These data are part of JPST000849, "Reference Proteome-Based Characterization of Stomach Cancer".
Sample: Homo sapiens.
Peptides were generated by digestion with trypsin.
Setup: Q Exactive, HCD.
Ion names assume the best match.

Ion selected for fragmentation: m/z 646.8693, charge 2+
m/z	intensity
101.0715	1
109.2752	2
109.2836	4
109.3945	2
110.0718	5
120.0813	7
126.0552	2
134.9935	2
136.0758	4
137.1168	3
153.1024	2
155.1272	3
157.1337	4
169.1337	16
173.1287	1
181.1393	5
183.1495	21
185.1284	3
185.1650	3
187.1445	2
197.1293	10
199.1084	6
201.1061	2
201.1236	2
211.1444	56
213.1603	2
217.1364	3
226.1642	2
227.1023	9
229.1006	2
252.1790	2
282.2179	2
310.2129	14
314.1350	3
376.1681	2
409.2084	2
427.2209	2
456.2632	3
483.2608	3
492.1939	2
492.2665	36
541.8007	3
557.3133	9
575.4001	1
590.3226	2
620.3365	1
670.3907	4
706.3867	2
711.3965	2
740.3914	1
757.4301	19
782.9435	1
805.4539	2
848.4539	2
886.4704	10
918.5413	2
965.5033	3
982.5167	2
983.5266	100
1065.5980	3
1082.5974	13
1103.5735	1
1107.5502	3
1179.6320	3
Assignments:
* 120.0813 = Imm-F
* 169.1337 = PV-CO internal
* 173.1287 = SI-CO internal
* 181.1393 = y1
* 183.1495 = a2
* 197.1293 = PV internal
* 199.1084 = PE-CO internal
* 201.1236 = SI internal
* 211.1444 = b2
* 227.1023 = PE internal
* 252.1790 = y2
* 282.2179 = a3
* 310.2129 = b3
* 314.1350 = PES internal
* 427.2209 = PESI internal
* 456.2632 = y4
* 483.2608 = y9-H2O++
* 492.2665 = y9++
* 541.8007 = y10++
* 557.3133 = y5
* 590.3226 = y11++
* 757.4301 = y7
* 886.4704 = y8
* 983.5266 = y9
* 1082.5974 = y10
ID: LPVPESITGFAR[+6.0201], high, 99%
Modified residues: a heavy SILAC label on R12; Elemental formula: C53[13C]6H95N15O17; Mass error: +0.7 ppm; Intensity explained: 79%; Protein match: CDGSH iron-sulfur domain-containing protein 2 (CISD2, Q8N5K1); Position in protein: 21-32; Taxon: Homo sapiens; Measured neutral mass: 1291.724 Da